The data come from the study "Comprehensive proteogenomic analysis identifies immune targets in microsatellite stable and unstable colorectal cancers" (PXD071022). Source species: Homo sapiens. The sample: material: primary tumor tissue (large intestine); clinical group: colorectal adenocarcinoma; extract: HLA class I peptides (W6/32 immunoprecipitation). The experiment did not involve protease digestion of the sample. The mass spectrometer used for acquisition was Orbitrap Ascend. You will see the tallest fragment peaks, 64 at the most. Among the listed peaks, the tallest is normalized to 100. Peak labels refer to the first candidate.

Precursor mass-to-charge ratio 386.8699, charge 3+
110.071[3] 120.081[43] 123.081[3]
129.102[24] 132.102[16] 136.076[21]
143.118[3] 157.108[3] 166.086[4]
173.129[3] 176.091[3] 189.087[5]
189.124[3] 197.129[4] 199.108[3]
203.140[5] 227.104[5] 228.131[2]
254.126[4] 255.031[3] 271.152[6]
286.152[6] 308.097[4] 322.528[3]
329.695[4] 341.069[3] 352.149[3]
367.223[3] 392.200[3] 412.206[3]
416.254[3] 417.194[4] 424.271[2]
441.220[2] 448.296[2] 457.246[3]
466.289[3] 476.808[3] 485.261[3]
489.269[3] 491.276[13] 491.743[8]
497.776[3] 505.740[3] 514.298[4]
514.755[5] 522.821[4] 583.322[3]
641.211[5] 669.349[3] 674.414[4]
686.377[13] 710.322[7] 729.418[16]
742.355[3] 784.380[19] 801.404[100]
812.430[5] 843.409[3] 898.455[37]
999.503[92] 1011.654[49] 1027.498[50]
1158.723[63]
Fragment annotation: 132.102 (y1 +L) | 286.152 (b2 +RE) | 417.194 (b3 +M) | 686.377 (b5 +LR) | 801.404 (b6 +D) | 898.455 (b7 +P) | 1027.498 (b8 +E) | 669.349 (b5-NH3) | 784.380 (b6-NH3) | 392.200 (b6-H2O++) | 441.220 (b7-NH3++) | 505.740 (b8-NH3++) | 999.503 (a8)
Sequence: REMLRDPEL
Confidence: 0.99
Mods: none; Molecular formula: C48H83N15O16S; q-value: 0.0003; Protein: Serine/threonine-protein kinase MRCK beta (CDC42BPB, Q9Y5S2); Location: 1570-1578; Species: Homo sapiens; Precursor neutral mass: 1157.588 Da